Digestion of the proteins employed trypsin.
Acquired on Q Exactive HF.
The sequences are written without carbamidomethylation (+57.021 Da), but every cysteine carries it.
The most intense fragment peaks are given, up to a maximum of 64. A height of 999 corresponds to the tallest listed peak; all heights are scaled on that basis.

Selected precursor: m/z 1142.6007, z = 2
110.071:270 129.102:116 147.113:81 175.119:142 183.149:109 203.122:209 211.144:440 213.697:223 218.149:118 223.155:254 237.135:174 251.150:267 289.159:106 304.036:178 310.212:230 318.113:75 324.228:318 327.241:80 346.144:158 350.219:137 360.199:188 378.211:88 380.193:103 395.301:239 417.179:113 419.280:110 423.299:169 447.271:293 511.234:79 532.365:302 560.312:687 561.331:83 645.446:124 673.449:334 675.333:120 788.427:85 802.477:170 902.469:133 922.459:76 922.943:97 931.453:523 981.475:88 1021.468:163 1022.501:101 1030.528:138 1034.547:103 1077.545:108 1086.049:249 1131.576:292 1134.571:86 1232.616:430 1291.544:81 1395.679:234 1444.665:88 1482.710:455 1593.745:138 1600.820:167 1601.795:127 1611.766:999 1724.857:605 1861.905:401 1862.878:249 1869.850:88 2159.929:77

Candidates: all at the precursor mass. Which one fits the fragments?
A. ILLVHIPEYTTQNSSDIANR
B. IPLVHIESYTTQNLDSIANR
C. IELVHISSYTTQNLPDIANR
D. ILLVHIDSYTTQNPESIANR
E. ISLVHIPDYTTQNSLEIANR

It is B, IPLVHIESYTTQNLDSIANR. Looking at matched b and y ions, we get 5 for A, 22 for B, 4 for C, 6 for D and 4 for E.

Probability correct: 0.99
Labelled peaks: {"1611.766": "y14", "560.312": "y5", "1724.857": "b15", "931.453": "y16(2+)", "1482.710": "y13", "211.144": "b2", "1232.616": "y11", "1861.905": "y16", "673.449": "b6", "324.228": "b3", "447.271": "int PLVH", "1131.576": "y10", "110.071": "imm. H", "251.150": "int HI", "223.155": "int HI-CO", "1086.049": "y19(2+)", "395.301": "a4", "1395.679": "y12", "310.212": "int PLV", "360.199": "y3", "237.135": "int VH", "802.477": "b7", "423.299": "b4", "175.119": "y1", "1030.528": "y9", "1593.745": "y14-H2O", "350.219": "int LVH", "902.469": "y8", "645.446": "a6", "675.333": "y6", "183.149": "a2", "1077.545": "y19-NH3(2+)", "289.159": "y2", "380.193": "int HIE", "1034.547": "b9-H2O", "922.943": "y16-NH3(2+)", "788.427": "y7", "922.459": "y16-H2O(2+)"}